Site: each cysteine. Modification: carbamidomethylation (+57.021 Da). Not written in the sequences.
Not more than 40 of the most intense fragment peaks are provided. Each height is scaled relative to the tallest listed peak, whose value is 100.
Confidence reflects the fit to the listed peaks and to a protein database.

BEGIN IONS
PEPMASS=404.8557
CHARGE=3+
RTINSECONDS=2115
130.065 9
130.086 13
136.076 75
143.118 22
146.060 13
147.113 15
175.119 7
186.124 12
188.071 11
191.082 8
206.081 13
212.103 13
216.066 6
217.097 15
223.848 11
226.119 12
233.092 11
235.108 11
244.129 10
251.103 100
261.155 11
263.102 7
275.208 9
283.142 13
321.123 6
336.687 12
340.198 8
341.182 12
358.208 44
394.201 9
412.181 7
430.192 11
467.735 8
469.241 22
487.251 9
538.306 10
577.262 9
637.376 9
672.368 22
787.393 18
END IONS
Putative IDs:
* DYFDGKEPNK - confident
PTMs: none
Formula: C54H77N13O19
Calculated monoisotopic mass: 1211.5459 Da
Error: -0.5 ppm
Share of listed intensity explained: 69%
Bond coverage: 7 of 9
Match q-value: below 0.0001
Neutral mass: 1211.545 Da
Order not shown by the fragments: D1-Y2, G5-K6
Matched peaks: y1-NH3 130.086, imm. Y 136.076, y1 147.113, internal-GK 186.124, internal-PN 212.103, internal-FD-CO 235.108, y4^2 244.129, a2 251.103, y2 261.155, internal-FD 263.102, y6^2 336.687, y3-H2O 340.198, y3-NH3 341.182, y3 358.208, y7^2 394.201, internal-DGKE 430.192, y8^2 467.735, y4-H2O 469.241, y4 487.251, y6 672.368, y7 787.393

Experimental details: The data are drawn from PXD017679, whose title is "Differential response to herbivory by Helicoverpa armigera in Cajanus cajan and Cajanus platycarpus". This one is from Cajanus cajan. Recorded for this sample: material: leaf. Digestion enzyme: trypsin. Data were collected on Q Exactive HF.